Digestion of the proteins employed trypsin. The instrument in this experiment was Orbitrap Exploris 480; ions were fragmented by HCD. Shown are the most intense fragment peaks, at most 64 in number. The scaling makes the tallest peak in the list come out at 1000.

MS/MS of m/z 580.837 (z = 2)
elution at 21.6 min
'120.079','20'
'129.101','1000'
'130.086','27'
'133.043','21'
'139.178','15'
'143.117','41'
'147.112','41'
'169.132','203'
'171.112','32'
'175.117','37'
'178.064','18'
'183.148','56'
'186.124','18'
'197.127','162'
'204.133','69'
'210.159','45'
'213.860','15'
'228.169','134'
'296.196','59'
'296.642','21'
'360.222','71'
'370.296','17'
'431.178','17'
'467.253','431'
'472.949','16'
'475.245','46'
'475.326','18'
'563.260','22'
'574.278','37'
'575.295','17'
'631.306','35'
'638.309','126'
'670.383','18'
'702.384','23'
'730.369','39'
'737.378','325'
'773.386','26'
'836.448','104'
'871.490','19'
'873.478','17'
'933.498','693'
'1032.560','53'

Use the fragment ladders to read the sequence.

For precursor m/z 580.837 and charge 2+: neutral mass 1159.659 Da.

Beginning at water plus a proton (19.018), read the y ions from the C-terminus:
y1 147.112: +128.094 = K
y2 204.133: +57.021 = G
y 360.222: +156.089 = perhaps R, or G + V (order unknown)
y 475.245: +115.023 = D
y 638.309: +163.064 = Y
y 737.378: +99.069 = V
y 836.448: +99.070 = V
y 933.498: +97.050 = P
y 1032.560: +99.062 = V
MH+ exceeds the last y ion by 128.11, corresponding to K

These steps get as far as KVPVVYD(156.089 Da)GK, leaving the gaps open.

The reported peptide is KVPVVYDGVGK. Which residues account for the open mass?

The gap of 156.089 is GV, calculated 156.090.
Whole peptide: calculated 1159.660 Da, measured 1159.659.

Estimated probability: 99%
Labelled peaks: 147.112: y(1), 204.133: y(2), 360.222: y(4), 475.245: y(5), 638.309: y(6), 737.378: y(7), 836.448: y(8), 933.498: y(9), 467.253: y(9)++, 1032.560: y(10), 228.169: b(2), 129.101: y(1)-H2O, 130.086: y(1)-NH3, 186.124: y(2)-H2O, 210.159: b(2)-H2O, 169.132: internal VP-CO, 197.127: internal VP, 296.196: internal VPV, 631.306: internal PVVYDG